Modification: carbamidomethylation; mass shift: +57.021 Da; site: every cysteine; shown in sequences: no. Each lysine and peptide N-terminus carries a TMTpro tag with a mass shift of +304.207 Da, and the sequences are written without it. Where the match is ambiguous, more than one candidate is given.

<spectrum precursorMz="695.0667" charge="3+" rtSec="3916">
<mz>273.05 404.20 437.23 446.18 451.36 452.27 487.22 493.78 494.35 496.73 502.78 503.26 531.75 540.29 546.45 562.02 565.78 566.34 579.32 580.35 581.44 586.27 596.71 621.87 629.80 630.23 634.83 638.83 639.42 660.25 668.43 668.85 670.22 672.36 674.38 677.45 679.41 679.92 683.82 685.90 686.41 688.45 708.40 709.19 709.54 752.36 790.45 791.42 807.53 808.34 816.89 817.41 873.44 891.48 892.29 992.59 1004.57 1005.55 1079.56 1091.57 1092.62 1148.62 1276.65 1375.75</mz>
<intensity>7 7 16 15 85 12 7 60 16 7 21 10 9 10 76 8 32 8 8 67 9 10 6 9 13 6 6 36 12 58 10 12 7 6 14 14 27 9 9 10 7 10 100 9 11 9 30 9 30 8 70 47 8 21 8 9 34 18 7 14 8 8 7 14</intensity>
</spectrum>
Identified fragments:
y1 +K: 451.36
y2 +E: 580.35
y3 +Q: 708.40
y4 +V: 807.53
y4^2: 404.20
y6 +GQ: 992.59
y6^2: 496.73
y7 +S: 1079.56
y7^2: 540.29
y8^2 +L: 596.71
b5: 790.45
b6 +T: 891.48
b7 +L: 1004.57
b7^2: 502.78
b8 +S: 1091.57
b8^2: 546.45
b9 +G: 1148.62
b10 +Q: 1276.65
b10^2: 638.83
b11 +V: 1375.75
b12^2 +Q: 752.36
b13^2 +E: 816.89
b6-18: 873.44
b7-18^2: 493.78
b9-18^2: 565.78
b10-18^2: 629.80
b11-18^2: 679.41
y1 iso1: 452.27
y2 iso1: 581.44
b5 iso1: 791.42
y4 iso1: 808.34
b6 iso1: 892.29
b7 iso1: 1005.55
b8 iso1: 1092.62
Peptide call: AVTDVTLSGQVQEK
Confidence: high
Modified residues: only the fixed ones
Formula: C78[13C]14H157N19[15N]4O30
Monoisotopic mass: 2082.1818 Da
Precursor mass error: -1.7 ppm
Intensity explained: 70%
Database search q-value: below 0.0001
Protein's organism: Streptomyces formicae

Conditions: This sample is of Streptomyces formicae origin. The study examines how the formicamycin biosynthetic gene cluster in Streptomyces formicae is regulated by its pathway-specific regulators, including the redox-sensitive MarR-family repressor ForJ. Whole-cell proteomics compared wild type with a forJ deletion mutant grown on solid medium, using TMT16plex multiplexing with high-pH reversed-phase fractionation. Sample details: material: whole-cell biomass; medium: SFM agar; time: 5 days growth. Protease: trypsin. Fragmentation was carried out by CID, with Orbitrap Eclipse as the instrument. Expect fragment mass errors of up to 0.5 m/z.